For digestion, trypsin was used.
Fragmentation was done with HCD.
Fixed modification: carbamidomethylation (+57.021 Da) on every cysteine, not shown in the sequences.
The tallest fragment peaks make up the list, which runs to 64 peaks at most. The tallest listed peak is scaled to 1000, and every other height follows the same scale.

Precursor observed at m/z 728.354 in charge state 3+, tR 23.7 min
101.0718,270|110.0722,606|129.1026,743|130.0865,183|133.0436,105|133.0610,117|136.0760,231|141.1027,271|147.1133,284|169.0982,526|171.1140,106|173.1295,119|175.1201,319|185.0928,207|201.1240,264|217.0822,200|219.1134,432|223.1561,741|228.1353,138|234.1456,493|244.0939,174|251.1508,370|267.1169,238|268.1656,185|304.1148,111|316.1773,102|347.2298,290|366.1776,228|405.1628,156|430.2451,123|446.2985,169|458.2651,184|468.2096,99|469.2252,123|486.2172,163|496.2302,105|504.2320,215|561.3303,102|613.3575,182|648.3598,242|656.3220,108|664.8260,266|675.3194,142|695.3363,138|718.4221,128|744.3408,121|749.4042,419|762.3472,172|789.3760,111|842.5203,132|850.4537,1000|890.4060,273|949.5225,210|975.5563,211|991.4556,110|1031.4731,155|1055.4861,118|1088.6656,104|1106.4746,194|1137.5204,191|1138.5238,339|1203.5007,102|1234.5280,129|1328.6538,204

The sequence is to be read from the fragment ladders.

Neutral mass 2182.040 Da (precursor m/z 728.354, 3+).

From the C-terminus, the y series, with water plus one proton (19.018) as its origin:
y1 147.1133: +128.0955 = K
y2 234.1456: +87.0323 = S
y3 347.2298: +113.0842 = L/I
y4 446.2985: +99.0687 = V
y5 561.3303: +115.0318 = D
y6 648.3598: +87.0295 = S
y7 749.4042: +101.0444 = T
y8 850.4537: +101.0495 = T
y9 949.5225: +99.0688 = V
The whole peptide (MH+) lies 1233.52 above the last y ion, matching residues not identified by this step

b ions in order from the N-terminus, measured from a proton (1.007):
b(n) 458.2651: +457.2578 = residues not identified by this step
b(n) 675.3194: +217.0543 = tentatively C(+57.02) + G, order unknown
b(n) 762.3472: +87.0278 = S
b(n) 890.4060: +128.0588 = Q
b(n) 991.4556: +101.0496 = T
b(n) 1106.4746: +115.0190 = D

Between the cleavages of b 1106.4746 and y 949.5225, by the precursor mass: 128.06 = Q

What the steps support is [457.2578][217.0543]SQTDQVTTSDVLSK; they leave the rest open. L stands for leucine or isoleucine, which have the same mass.

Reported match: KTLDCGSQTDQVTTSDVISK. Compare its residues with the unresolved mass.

Gap 457.2578 -> KTLD (457.254)
Gap 217.0543 -> C[+57.0215]G (217.052)
The whole peptide comes to 2182.042 Da, against 2182.040 measured.

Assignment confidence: confident
Peak labels:
y8 850.4537
y1-H2O 129.1026
y2 234.1456
y7 749.4042
y3 347.2298
y1 147.1133
b8 890.4060
immonium Q 101.0718
y6 648.3598
y9 949.5225
b10 1106.4746
b4 458.2651
y1-NH3 130.0865
b7 762.3472
y4 446.2985
internal TTSD 405.1628
b6 675.3194
b7-H2O 744.3408
internal TSD 304.1148
b9 991.4556
b9^2 496.2302
immonium C(cam) 133.0436
y5 561.3303